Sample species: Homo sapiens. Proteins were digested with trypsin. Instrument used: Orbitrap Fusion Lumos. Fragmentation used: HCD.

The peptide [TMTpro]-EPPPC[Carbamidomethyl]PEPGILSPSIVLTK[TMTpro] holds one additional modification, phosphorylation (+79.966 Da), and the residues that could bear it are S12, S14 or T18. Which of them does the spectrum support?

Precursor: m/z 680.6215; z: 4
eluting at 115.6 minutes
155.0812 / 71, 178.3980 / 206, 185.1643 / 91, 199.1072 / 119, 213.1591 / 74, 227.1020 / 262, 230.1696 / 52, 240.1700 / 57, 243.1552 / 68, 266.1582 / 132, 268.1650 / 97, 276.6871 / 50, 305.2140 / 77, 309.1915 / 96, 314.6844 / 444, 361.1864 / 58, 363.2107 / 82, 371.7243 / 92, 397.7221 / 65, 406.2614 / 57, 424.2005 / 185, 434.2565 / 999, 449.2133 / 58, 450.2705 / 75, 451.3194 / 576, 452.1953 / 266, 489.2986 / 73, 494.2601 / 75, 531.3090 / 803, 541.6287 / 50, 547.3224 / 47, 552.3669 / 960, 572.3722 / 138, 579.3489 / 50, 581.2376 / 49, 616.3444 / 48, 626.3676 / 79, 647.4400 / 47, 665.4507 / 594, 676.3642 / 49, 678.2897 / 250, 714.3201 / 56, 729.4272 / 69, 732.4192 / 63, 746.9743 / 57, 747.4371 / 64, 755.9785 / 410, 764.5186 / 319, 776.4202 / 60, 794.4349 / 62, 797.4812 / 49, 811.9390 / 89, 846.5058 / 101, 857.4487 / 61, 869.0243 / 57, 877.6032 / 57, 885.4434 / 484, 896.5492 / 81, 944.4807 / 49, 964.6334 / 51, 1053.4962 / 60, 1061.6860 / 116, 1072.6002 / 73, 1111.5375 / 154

The answer is S12, corresponding to [TMTpro]-EPPPC[Carbamidomethyl]PEPGILS[Phospho]PSIVLTK[TMTpro]. The signal assigned to y6 at 964.6334 and y7 at 1061.6860 is compatible with S12 and not with S14. With the modification on S12 there is a fit to y2 at 552.3669, y3 at 665.4507 and y4 at 764.5186; with it on T18 there is not.

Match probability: 99%
Identified fragments:
y1	451.3194
y2	552.3669
y2 2+	276.6871
y3	665.4507
y4	764.5186
y5	877.6032
y6	964.6334
y7	1061.6860
b1	434.2565
b2	531.3090
b5	885.4434
b7	1111.5375
y3-H2O	647.4400
y11-H2O 2+	747.4371
y12-H3PO4 2+	755.9785
y14-H3PO4 2+	869.0243
a1	406.2614
a5	857.4487
prec-NH3 4+	676.3642
PG internal	155.0812
IV-CO internal	185.1643
PE-CO internal	199.1072
IV internal	213.1591
PE internal	227.1020
PGI internal	268.1650
PPPC[Carbamidomethyl] internal	452.1953
PEPGI internal	494.2601
PPC[Carbamidomethyl]PE internal	581.2376
PPPC[Carbamidomethyl]PE internal	678.2897
intact tag	305.2140